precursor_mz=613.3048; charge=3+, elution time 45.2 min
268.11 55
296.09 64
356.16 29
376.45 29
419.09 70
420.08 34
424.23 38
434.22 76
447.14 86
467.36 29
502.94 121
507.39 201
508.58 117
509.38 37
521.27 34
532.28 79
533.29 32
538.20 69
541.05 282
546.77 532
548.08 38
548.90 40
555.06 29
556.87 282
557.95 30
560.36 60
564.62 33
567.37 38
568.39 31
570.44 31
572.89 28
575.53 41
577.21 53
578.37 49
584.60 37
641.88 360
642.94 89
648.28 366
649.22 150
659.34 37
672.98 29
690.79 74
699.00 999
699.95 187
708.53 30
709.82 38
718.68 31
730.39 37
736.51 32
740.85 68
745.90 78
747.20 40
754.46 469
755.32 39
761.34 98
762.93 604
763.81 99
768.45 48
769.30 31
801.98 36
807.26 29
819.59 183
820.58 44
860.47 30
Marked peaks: 507.39 y8++ | 556.87 y9++ | 641.88 y11++ | 699.00 y12++ | 762.93 y13++ | 819.59 y14++ | 546.77 y14+++
Putative IDs: {"EALQNAVVFDKETMDK": "confident, 99%"}
Molecular formula: C79H128N20O28S
Theoretical neutral mass: 1836.8928 Da
Organism: Trypanosoma cruzi
Order not fixed by the main ion series: E1-A2, A6-V7, F9-K16

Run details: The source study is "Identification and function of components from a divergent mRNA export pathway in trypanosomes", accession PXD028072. Source organism: Trypanosoma cruzi Dm28c. The sample: strain: Dm28c; genotype: wild type. Protein cleavage by trypsin. Instrument for these spectra: LTQ Orbitrap XL ETD. Fragment tolerance: 0.5 m/z.